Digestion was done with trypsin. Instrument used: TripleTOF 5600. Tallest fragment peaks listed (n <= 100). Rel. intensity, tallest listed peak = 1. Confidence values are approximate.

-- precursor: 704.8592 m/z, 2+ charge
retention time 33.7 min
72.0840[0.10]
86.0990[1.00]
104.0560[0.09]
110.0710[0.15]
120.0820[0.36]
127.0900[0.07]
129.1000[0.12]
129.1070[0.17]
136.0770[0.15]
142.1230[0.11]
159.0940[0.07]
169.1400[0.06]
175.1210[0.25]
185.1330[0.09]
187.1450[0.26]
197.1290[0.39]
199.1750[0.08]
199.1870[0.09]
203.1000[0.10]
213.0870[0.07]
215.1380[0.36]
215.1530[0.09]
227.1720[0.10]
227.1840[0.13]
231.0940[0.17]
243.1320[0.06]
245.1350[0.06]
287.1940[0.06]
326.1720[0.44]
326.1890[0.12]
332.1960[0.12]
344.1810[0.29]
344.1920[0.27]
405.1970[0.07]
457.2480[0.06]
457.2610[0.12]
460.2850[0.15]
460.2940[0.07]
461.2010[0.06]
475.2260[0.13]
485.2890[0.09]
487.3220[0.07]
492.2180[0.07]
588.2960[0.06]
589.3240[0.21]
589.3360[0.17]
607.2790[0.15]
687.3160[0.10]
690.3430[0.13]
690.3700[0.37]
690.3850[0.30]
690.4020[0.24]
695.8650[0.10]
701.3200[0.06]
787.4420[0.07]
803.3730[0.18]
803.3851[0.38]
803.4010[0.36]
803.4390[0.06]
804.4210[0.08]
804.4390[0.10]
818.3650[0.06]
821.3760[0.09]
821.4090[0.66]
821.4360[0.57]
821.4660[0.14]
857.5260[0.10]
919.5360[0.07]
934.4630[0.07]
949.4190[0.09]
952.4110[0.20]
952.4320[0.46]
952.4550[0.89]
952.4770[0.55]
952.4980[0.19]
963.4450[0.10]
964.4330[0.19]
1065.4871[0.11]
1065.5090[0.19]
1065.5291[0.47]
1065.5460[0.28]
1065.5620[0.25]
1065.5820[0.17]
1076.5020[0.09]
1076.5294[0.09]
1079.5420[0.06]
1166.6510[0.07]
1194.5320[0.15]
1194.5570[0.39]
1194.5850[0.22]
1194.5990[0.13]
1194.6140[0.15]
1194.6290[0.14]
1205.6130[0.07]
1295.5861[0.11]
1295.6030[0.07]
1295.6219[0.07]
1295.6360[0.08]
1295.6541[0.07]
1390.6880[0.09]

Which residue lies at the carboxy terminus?
Arginine [R].

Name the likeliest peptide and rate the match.
ITELMMTEALTR (0.99)

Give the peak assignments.
imm L/I at 86.10; y1 at 175.12; a2 at 187.15; b2-H2O at 197.13; b2 at 215.14; b3-H2O at 326.17; b3 at 344.18; b4 at 457.26; y4 at 460.29; b5 at 588.30; y5 at 589.34; y6 at 690.39; precursor-H2O++ at 695.87; y7-H2O at 803.40; y7 at 821.41; y8-H2O at 934.46; b8 at 949.42; y8 at 952.46; y9 at 1065.55; y10 at 1194.59; y11 at 1295.64

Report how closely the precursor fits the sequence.
A theoretical m/z of 704.8624 puts the error at -4.5 ppm.